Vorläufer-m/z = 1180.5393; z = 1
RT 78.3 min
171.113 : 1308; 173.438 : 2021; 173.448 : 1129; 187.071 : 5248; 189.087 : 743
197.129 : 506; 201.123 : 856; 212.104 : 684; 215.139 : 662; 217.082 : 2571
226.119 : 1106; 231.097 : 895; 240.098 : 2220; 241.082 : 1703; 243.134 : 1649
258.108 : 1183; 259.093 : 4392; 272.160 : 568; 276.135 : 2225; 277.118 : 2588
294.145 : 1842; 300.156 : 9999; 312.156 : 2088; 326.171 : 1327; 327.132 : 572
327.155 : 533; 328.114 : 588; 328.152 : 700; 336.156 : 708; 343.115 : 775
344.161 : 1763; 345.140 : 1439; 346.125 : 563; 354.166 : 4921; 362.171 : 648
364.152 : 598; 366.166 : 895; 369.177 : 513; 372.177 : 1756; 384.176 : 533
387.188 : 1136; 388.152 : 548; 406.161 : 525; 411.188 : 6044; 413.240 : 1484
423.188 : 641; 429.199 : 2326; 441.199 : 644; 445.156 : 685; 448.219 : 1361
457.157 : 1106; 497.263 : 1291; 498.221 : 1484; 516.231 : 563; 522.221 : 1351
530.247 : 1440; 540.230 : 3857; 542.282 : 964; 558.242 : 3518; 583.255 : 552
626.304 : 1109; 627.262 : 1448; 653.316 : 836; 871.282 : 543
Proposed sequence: EELGELSEQF
Assignment confidence: 99%
Also possible: none close
Modified residues: none
Molecular formula: C51H77N11O21
Theoretical neutral mass: 1179.5295 Da
Protein match: Lon protease homolog 2, peroxisomal (LONP2, Q86WA8)
Species: Homo sapiens
Residues whose order the peaks leave open: L6-S7, Q9-F10
Peak assignments: 294.145 [y(2)] | 423.188 [y(3)] | 259.093 [b(2)] | 372.177 [b(3)] | 429.199 [b(4)] | 558.242 [b(5)] | 276.135 [y(2)-18] | 540.230 [b(5)-18] | 653.316 [b(6)-18] | 231.097 [a(2)] | 530.247 [a(5)]

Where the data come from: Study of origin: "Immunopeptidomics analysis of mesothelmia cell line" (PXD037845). The specimen is from Homo sapiens. Was there a digestion step? No, the peptides were measured without protease treatment. Measured on Orbitrap Fusion.